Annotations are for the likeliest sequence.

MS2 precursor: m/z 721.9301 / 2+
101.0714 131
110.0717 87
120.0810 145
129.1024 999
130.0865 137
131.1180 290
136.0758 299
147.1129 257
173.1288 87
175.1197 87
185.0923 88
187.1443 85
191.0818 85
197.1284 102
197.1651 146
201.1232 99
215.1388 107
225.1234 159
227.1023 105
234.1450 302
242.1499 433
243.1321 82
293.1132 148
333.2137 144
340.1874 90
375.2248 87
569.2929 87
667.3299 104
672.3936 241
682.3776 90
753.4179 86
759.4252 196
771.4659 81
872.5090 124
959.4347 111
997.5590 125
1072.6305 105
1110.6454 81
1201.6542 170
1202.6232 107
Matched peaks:
y1	147.1129
y2	234.1450
y3	333.2137
y6	672.3936
y7	759.4252
y8	872.5090
y10	1072.6305
b7	771.4659
b9	997.5590
b10	1110.6454
y1-H2O	129.1024
y1-NH3	130.0865
internal-PEI	340.1874
Proposed sequence: KIESLLSPEIVSK
Probability correct: 0.99
Next best: none in contention
Mods: none
Chemical formula: C65H115N15O21
Error: +4.5 ppm
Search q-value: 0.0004
From protein: Hydroxysteroid dehydrogenase-like protein 2 (Hsdl2, Q9VB10)
Position in protein: 310-322
Taxon: Drosophila melanogaster
Order taken from the database: K1-E3, S4-L5, P8-E9

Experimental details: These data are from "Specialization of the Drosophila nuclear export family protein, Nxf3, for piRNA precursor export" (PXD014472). The sample was prepared from Drosophila melanogaster. Experimental condition: strain: w1118; material: ovary; genotype: wild type (control); time: 3-5 days old; treatment: Nxf3 immunoprecipitation; extract: anti-Nxf3 immunoprecipitate, on-bead trypsin digest. Proteins were digested with trypsin. Acquired on Q Exactive HF with HCD.